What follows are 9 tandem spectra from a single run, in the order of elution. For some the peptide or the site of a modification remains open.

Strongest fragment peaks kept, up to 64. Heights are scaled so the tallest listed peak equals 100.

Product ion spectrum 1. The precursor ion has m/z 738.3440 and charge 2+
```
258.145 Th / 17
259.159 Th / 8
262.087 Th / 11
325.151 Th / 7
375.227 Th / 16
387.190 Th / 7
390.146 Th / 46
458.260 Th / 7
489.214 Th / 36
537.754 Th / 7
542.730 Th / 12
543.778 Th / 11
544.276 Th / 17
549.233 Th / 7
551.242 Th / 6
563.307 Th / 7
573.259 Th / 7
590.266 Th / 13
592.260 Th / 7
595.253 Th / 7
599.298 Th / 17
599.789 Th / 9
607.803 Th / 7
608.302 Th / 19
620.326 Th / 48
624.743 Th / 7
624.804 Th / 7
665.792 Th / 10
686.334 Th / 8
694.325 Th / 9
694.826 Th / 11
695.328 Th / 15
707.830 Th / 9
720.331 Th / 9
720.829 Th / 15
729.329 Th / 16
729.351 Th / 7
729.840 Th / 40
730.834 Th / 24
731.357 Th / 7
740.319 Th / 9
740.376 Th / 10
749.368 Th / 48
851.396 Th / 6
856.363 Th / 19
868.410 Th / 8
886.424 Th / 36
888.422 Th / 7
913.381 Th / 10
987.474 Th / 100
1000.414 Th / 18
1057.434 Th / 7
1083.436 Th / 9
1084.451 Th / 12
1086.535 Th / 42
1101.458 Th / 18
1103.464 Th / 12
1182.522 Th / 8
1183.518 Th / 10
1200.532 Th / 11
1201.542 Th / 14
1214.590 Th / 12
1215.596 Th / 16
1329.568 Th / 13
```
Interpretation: SC[Propionamide]QVTHEGSTVEK (confidence 99%)
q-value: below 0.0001 | Observed mass: 1474.673 Da
Interpreted peaks: [(258.145, "y2-18"), (262.087, "b2"), (375.227, "y3"), (390.146, "b3"), (458.260, "y4-18"), (489.214, "b4"), (542.730, "b10-17^2"), (543.778, "y10^2"), (551.242, "b10^2"), (563.307, "y5"), (590.266, "b5"), (592.260, "b11-17^2"), (599.298, "y11-17^2"), (607.803, "y11^2"), (620.326, "y6"), (694.826, "y12^2"), (695.328, "y12^2 13C"), (729.329, "prec-18^2"), (729.840, "prec-17^2"), (731.357, "y7-18"), (749.368, "y7"), (856.363, "b7"), (868.410, "y8-18"), (886.424, "y8"), (913.381, "b8"), (987.474, "y9"), (1000.414, "b9"), (1083.436, "b10-18"), (1084.451, "b10-17"), (1086.535, "y10"), (1101.458, "b10"), (1182.522, "b11-18"), (1183.518, "b11-17"), (1200.532, "b11"), (1201.542, "b11 13C"), (1214.590, "y11"), (1215.596, "y11 13C"), (1329.568, "b12")]

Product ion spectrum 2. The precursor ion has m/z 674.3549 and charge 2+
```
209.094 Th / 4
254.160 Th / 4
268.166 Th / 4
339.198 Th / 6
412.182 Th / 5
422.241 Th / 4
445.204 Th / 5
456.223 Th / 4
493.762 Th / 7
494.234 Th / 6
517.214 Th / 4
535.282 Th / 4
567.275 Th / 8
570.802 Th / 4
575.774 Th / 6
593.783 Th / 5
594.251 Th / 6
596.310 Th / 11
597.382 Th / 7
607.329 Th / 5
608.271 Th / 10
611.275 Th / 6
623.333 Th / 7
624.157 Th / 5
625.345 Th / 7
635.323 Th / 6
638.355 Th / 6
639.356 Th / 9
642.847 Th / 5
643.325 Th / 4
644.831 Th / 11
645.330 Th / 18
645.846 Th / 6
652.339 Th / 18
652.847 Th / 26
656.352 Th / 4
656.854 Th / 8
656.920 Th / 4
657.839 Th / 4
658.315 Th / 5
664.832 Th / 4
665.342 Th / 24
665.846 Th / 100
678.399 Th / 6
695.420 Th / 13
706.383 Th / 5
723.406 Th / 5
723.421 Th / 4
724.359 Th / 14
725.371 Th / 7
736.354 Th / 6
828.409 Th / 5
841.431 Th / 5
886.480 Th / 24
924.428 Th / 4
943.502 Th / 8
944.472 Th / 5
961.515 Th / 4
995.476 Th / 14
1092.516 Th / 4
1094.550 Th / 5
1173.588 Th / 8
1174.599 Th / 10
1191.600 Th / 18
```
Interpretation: RPVAAEVYGTER (confidence 99%)
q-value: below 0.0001 | Protein's organism: Homo sapiens | Observed mass: 1346.695 Da
Interpreted peaks: [(254.160, "b2"), (268.166, "int PVA"), (445.204, "y4-17"), (596.310, "y11^2"), (607.329, "b6-17"), (608.271, "y5-17"), (665.342, "prec-18^2"), (665.846, "prec-17^2"), (695.420, "a7"), (706.383, "b7-17"), (723.421, "b7"), (724.359, "y6"), (886.480, "b8"), (924.428, "y8"), (943.502, "b9"), (995.476, "y9"), (1094.550, "y10"), (1173.588, "b11"), (1174.599, "b11 13C"), (1191.600, "y11")]

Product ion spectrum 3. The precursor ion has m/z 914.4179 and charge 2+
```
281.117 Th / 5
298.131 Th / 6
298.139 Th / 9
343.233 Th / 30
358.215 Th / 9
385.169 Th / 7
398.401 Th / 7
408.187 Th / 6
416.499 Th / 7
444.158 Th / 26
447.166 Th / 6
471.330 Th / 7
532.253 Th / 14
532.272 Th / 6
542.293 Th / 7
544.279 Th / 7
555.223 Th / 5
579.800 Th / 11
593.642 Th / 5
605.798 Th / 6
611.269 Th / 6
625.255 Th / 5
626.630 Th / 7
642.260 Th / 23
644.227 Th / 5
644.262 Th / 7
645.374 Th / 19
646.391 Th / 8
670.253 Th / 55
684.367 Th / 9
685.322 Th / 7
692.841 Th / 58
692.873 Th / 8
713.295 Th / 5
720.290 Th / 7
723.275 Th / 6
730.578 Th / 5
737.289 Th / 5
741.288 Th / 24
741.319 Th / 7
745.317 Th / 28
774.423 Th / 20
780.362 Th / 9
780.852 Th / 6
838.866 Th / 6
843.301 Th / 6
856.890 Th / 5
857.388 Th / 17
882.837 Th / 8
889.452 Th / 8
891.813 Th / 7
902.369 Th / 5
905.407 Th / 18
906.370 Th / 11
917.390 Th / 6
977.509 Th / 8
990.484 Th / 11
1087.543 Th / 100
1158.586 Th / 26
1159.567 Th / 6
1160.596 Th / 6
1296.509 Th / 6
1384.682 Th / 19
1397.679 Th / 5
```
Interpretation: [Glu->pyro-Glu]-EGTC[Propionamide]PEAPTDEC[Propionamide]KPVK (confidence 70%); else something else (confidence 30%)
Observed mass: 1826.821 Da
Interpreted peaks: [(298.139, "int PEA"), (343.233, "y3"), (444.158, "b4"), (471.330, "y4"), (544.279, "y9^2"), (579.800, "y10^2"), (611.269, "int PEAPTD"), (642.260, "a6"), (645.374, "y5"), (670.253, "b6"), (692.841, "y12^2"), (713.295, "a7"), (723.275, "b7-18"), (741.288, "b7"), (745.317, "int PTDEC[Propionamide]K"), (774.423, "y6"), (889.452, "y7"), (905.407, "prec-18^2"), (990.484, "y8"), (1087.543, "y9"), (1158.586, "y10"), (1384.682, "y12")]

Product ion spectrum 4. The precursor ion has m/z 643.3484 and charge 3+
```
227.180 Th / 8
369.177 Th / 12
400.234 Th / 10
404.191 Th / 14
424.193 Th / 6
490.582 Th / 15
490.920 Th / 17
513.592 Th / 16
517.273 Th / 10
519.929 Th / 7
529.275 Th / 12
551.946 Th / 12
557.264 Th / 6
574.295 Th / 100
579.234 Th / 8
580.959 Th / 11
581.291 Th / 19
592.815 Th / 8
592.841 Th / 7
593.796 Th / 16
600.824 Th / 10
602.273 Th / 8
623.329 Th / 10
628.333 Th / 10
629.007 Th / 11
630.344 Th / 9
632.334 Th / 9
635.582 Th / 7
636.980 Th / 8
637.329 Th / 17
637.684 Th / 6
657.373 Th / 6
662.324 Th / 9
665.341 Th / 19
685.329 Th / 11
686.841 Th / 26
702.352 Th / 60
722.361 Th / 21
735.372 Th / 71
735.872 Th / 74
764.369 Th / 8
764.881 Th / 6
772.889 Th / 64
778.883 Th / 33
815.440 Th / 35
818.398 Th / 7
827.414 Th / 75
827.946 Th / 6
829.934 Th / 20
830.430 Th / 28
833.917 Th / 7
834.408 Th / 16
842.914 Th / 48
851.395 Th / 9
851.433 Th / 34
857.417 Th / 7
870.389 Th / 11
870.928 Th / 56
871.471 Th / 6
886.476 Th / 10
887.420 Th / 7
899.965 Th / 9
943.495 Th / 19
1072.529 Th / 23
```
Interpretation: IIR[Deamidated]TNEKEQLQGLNDR (confidence 90%)
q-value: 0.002 | Protein's organism: Homo sapiens | Observed mass: 1927.023 Da
Interpreted peaks: [(227.180, "b2"), (404.191, "y3"), (517.273, "y4"), (557.264, "y5-17"), (574.295, "y5"), (600.824, "y10^2"), (665.341, "y11^2"), (685.329, "y6-17"), (702.352, "y6"), (722.361, "y12^2"), (764.369, "y13-17^2"), (772.889, "y13^2"), (815.440, "y7"), (842.914, "y14-17^2"), (851.433, "y14^2"), (943.495, "y8"), (1072.529, "y9")]

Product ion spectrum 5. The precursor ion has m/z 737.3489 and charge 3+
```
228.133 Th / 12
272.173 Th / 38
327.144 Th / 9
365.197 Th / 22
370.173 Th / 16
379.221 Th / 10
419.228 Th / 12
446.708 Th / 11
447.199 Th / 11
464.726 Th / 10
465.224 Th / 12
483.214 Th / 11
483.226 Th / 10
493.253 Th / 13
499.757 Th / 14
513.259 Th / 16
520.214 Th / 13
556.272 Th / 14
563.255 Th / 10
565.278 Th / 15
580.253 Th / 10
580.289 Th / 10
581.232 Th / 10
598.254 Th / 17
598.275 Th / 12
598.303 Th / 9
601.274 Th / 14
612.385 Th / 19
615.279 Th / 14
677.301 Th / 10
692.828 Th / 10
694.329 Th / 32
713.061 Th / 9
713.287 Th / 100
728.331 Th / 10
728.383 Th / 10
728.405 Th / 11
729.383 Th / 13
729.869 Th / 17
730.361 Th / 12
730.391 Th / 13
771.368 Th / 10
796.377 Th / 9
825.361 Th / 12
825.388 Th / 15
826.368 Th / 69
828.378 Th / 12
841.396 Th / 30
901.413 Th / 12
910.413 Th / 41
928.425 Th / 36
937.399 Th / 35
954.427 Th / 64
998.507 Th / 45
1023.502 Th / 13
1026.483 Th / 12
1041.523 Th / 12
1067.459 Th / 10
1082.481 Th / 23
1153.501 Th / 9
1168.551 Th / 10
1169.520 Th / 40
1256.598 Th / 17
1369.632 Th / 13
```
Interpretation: NLHQSNFSLSGAQIDDN[Ammonia-loss]NPR (confidence 35%); else NLHQSNFSLSGAQIDDNN[Ammonia-loss]PR (confidence 35%); else something else (confidence 30%)
The doubt is over which residue is modified.
Observed mass: 2209.025 Da
Interpreted peaks, assuming the first: [(228.133, "b2"), (272.173, "y2"), (365.197, "b3"), (464.726, "b8^2"), (465.224, "y4-18"), (483.226, "y4"), (493.253, "b4"), (556.272, "b10-17^2"), (563.255, "b5-17"), (580.253, "y5-18"), (580.289, "b5"), (581.232, "y5-17"), (598.254, "y5"), (677.301, "b6-17"), (692.828, "b13^2"), (694.329, "b6"), (713.287, "y6"), (826.368, "y7"), (841.396, "b7"), (910.413, "b8-18"), (928.425, "b8"), (937.399, "y8-17"), (954.427, "y8"), (1023.502, "b9-18"), (1041.523, "b9"), (1082.481, "y10"), (1168.551, "b11-17"), (1169.520, "y11"), (1256.598, "b12"), (1369.632, "y13")]

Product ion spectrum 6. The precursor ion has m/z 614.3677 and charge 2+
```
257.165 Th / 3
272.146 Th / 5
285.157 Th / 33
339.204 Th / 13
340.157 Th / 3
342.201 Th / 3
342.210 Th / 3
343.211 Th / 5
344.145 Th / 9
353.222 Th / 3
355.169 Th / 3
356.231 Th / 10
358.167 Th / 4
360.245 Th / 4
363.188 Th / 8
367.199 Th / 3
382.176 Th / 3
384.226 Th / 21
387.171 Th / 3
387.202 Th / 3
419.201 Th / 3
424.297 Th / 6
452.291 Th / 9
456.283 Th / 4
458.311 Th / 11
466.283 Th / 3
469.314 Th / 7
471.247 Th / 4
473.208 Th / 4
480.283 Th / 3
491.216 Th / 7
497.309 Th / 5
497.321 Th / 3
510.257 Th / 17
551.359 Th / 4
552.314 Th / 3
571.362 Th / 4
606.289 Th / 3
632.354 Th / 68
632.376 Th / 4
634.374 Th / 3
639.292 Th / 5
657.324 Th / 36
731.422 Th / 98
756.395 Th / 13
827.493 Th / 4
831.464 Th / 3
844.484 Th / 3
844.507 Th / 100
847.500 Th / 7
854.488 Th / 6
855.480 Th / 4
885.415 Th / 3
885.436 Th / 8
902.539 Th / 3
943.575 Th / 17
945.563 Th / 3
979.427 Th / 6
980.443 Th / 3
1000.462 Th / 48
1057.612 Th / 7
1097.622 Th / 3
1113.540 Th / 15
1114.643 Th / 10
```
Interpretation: LGNVLVC[Propionamide]VLAR (confidence 99%)
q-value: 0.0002 | Protein's organism: Homo sapiens | Observed mass: 1226.721 Da
Interpreted peaks: [(257.165, "a3"), (285.157, "b3"), (342.210, "y3-17"), (356.231, "a4"), (367.199, "b4-17"), (384.226, "b4"), (458.311, "y4"), (469.314, "a5"), (480.283, "b5-17"), (497.309, "b5"), (632.354, "y5"), (731.422, "y6"), (827.493, "y7-17"), (844.507, "y7"), (943.575, "y8"), (1057.612, "y9"), (1097.622, "y10-17"), (1114.643, "y10")]

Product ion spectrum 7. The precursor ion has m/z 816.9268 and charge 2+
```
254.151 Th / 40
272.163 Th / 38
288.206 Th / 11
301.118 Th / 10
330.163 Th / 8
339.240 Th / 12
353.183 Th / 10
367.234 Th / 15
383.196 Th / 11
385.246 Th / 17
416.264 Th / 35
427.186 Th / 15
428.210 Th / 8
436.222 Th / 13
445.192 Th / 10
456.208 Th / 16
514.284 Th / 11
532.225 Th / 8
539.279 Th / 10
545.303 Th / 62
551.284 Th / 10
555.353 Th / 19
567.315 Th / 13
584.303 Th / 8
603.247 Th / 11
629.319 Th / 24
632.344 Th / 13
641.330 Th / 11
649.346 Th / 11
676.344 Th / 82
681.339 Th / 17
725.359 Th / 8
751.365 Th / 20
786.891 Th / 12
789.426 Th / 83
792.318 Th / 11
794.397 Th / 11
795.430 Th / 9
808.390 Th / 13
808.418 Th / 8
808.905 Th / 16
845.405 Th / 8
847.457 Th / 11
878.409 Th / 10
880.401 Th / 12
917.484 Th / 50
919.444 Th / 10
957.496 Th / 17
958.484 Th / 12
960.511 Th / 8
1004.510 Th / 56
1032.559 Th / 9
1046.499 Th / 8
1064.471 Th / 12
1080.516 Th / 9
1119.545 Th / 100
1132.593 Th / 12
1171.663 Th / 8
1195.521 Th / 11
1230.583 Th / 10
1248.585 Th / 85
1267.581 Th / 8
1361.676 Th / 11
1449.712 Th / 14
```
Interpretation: ALSIEN[Deamidated]SQLMEQLR (confidence 99%)
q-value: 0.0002 | Protein's organism: Homo sapiens | Observed mass: 1631.839 Da
Interpreted peaks: [(254.151, "b3-18"), (272.163, "b3"), (288.206, "y2"), (330.163, "int SIE"), (367.234, "b4-18"), (385.246, "b4"), (416.264, "y3"), (445.192, "int SIEN[Deamidated]"), (514.284, "b5"), (545.303, "y4"), (629.319, "b6"), (676.344, "y5"), (681.339, "y11^2"), (789.426, "y6"), (808.390, "prec-17^2"), (917.484, "y7"), (957.496, "b9"), (1004.510, "y8"), (1119.545, "y9"), (1230.583, "y10-18"), (1248.585, "y10"), (1361.676, "y11")]

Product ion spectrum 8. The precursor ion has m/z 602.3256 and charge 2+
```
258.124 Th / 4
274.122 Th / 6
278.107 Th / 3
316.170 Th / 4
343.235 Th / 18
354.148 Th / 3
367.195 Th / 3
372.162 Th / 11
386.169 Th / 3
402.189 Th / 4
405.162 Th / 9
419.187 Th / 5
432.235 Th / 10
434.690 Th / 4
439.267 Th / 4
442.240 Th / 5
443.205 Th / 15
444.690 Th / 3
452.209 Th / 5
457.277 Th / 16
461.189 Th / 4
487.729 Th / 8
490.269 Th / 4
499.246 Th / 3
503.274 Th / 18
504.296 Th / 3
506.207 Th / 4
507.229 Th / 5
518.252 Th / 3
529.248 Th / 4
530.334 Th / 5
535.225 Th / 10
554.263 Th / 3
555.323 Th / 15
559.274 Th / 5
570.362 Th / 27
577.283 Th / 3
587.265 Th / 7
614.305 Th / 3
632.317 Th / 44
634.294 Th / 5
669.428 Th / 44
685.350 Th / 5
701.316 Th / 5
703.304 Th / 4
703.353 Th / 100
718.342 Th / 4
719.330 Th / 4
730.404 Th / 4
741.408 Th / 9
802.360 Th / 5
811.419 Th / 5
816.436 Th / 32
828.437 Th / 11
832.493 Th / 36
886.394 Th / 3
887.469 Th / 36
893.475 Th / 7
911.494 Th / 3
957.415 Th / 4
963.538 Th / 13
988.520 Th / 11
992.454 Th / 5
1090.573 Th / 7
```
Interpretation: LE[Dehydrated]M[Oxidation]YVLNPVK (confidence 90%)
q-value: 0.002 | Protein's organism: Homo sapiens | Observed mass: 1202.637 Da
Interpreted peaks: [(343.235, "y3"), (354.148, "b3-18"), (372.162, "b3"), (439.267, "y4-18"), (457.277, "y4"), (490.269, "y8^2"), (507.229, "a4"), (535.225, "b4"), (570.362, "y5"), (634.294, "b5"), (669.428, "y6"), (832.493, "y7"), (1090.573, "y9")]

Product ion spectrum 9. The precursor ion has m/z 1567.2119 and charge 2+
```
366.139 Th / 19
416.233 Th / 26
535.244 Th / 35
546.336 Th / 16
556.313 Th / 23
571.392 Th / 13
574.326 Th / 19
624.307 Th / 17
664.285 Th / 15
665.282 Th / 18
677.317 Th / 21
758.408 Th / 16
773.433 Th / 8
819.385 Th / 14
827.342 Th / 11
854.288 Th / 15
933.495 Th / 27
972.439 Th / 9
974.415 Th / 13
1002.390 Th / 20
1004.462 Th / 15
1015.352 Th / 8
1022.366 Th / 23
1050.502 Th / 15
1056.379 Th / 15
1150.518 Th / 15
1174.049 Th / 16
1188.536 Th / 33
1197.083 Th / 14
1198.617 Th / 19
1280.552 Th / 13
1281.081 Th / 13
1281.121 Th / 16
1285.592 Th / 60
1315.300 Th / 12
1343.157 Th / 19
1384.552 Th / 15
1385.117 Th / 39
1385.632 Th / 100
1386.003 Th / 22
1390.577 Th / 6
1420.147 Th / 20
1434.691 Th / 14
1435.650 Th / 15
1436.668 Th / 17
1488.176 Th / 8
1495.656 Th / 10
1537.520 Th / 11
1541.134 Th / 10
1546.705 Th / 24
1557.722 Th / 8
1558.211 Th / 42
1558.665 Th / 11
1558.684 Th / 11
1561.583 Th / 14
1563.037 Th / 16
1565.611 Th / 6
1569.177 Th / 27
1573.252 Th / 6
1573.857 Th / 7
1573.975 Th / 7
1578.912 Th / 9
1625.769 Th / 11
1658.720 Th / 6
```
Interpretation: YTVPLPSPVQDSEN[Deamidated]LSGESGTFYEGTDDK (confidence 55%); else YTVPLPSPVQ[Deamidated]DSENLSGESGTFYEGTDDK (confidence 25%); else something else (confidence 20%)
The doubt is over which residue is modified.
Observed mass: 3132.409 Da
Interpreted peaks, assuming the first: [(535.244, "y5"), (556.313, "b5-18"), (574.326, "b5"), (624.307, "int PSPVQD"), (664.285, "y6"), (758.408, "b7"), (827.342, "y7"), (974.415, "y8"), (1280.552, "y24^2"), (1385.632, "y26^2"), (1558.211, "prec-18^2"), (1558.684, "prec-17^2")]

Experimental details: The sample derives from Homo sapiens. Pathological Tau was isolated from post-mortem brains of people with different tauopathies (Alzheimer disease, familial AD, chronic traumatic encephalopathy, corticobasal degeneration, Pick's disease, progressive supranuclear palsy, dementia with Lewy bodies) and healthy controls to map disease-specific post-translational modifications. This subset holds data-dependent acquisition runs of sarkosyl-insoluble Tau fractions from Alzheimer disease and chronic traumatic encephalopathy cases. Sample conditions: material: cerebral cortex; clinical group: Alzheimer disease; extract: sarkosyl-insoluble fraction. Enzymatic digestion was performed using trypsin. Instrument of acquisition: timsTOF Pro.